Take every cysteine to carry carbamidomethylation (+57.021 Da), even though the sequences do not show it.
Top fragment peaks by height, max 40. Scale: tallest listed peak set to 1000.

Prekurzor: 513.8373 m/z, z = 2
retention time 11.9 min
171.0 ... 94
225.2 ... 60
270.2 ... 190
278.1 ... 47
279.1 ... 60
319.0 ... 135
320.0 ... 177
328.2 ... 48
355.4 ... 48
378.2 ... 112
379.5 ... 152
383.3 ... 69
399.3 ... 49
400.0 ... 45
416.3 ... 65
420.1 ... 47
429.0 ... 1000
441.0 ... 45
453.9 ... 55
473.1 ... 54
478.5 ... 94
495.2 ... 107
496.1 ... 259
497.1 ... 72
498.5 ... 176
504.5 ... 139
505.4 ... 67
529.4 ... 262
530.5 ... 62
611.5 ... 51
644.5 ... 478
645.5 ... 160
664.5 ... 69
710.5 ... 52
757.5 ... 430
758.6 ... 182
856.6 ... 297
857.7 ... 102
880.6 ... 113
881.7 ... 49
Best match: AVVLDLLRK, 99%
Molecular formula: C47H87N13O12; Cleavages seen: 7 of 8; Protein: Acetyl-CoA carboxylase 2 (Acacb, E9Q4Z2); Protein's organism: Mus musculus; Observed mass: 1025.660 Da
Fragment annotation:
| m/z | ion |
|---|---|
| 171.0 | b2 |
| 270.2 | b3 |
| 379.5 | y6++ |
| 383.3 | b4 |
| 399.3 | y3-NH3 |
| 416.3 | y3 |
| 429.0 | y7++ |
| 478.5 | y8++ |
| 529.4 | y4 |
| 530.5 | y4 isotope |
| 611.5 | b6 |
| 644.5 | y5 |
| 645.5 | y5 isotope |
| 757.5 | y6 |
| 758.6 | y6 isotope |
| 856.6 | y7 |
| 857.7 | y7 isotope |
| 880.6 | b8 |
| 881.7 | b8 isotope |

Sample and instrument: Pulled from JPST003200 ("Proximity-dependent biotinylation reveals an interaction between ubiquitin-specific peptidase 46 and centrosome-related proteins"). The biological source of the sample is Mus musculus. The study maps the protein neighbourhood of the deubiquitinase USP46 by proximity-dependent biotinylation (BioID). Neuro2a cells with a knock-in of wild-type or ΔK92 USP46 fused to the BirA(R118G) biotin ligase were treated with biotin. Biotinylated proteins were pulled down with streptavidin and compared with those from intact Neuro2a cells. Recorded for this sample: strain: Neuro2a; material: cells; treatment: biotin; extract: streptavidin pull-down, SDS-PAGE gel slice, in-gel trypsin digest; method: nanoLC C18, LTQ-Orbitrap Velos Pro, data-dependent CID. The sample was digested using trypsin. Expect fragment mass errors of up to 0.5 m/z.